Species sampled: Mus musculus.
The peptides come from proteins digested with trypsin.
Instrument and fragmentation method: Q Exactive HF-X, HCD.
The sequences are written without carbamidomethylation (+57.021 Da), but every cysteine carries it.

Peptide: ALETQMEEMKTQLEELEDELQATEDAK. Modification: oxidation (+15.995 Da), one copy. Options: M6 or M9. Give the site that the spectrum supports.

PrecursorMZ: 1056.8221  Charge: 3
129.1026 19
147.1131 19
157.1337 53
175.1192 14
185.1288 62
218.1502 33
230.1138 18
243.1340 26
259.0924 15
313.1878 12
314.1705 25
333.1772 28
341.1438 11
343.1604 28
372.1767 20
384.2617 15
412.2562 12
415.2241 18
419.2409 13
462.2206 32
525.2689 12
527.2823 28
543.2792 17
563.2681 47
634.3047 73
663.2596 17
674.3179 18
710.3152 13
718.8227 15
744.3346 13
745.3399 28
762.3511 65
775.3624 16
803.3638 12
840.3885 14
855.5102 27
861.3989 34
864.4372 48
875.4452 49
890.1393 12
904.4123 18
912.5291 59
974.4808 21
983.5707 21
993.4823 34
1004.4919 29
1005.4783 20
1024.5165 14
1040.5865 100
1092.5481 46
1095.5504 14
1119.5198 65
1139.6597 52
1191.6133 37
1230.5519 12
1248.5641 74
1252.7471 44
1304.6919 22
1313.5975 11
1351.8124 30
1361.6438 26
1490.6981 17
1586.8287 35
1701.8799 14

Judged by b6 at 674.3179 and b7 at 803.3638, the fit is to M9 and not to M6. The peptide is ALETQMEEM(+15.99)KTQLEELEDELQATEDAK, with the modification on M9.

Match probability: 98%
Ion assignments:
y1	147.1131
y2	218.1502
y3	333.1772
y4	462.2206
y5	563.2681
y6	634.3047
y8	875.4452
y9	1004.4919
y10	1119.5198
y11	1248.5641
y12	1361.6438
y13	1490.6981
y22^2+	1313.5975
b2	185.1288
b3	314.1705
b4	415.2241
b5	543.2792
b6	674.3179
b7	803.3638
b12^2+	718.8227
b13^2+	775.3624
b15^2+	904.4123
y1-18	129.1026
y7-17	745.3399
y11-18	1230.5519
b5-18	525.2689
b12-17^2+	710.3152
a2	157.1337
int(TQ)	230.1138
int(LE)	243.1340
int(EE)	259.0924
int(LQA)	313.1878
int(LEE)	372.1767